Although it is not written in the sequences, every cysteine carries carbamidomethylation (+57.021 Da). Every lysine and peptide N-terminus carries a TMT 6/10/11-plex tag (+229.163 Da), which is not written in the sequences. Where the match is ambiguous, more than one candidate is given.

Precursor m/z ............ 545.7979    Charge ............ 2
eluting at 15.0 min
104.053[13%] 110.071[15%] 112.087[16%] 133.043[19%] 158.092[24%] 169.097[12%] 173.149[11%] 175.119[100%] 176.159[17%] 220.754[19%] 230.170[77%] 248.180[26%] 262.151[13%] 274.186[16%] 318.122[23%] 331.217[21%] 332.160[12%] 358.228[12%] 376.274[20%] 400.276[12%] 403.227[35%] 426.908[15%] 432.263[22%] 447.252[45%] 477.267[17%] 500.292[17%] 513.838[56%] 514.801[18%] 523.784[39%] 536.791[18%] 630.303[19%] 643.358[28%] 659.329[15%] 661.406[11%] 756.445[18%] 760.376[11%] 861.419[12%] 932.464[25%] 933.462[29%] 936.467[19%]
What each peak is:
175.119  y1
659.329  y5
760.376  y6
331.217  b1
432.263  b2
643.358  b4
756.445  b5
158.092  y1-NH3
318.122  y2-NH3
536.791  prec-H2O++
112.087  immonium R-NH3
133.043  immonium C(cam)
230.170  whole tag
Top hit: TTPNLCR
ID confidence: 99%
Elemental formula: C42[13C]4H80N13[15N]O14S; Precursor mass error: +0.8 ppm; Cleavages seen: 5 of 6; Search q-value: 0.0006; Protein: Dihydroxy-acid dehydratase (ilvD, A0A6P1ZKK4); Organism: Oceanidesulfovibrio marinus

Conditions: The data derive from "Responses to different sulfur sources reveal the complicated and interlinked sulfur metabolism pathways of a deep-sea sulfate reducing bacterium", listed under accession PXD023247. The biological material was derived from Oceanidesulfovibrio marinus. Conditions of this sample: run type: fraction series; strain: CS1; material: cells. Protease used: trypsin. Mass spectrometer: Q Exactive Plus. Fragmentation method: HCD.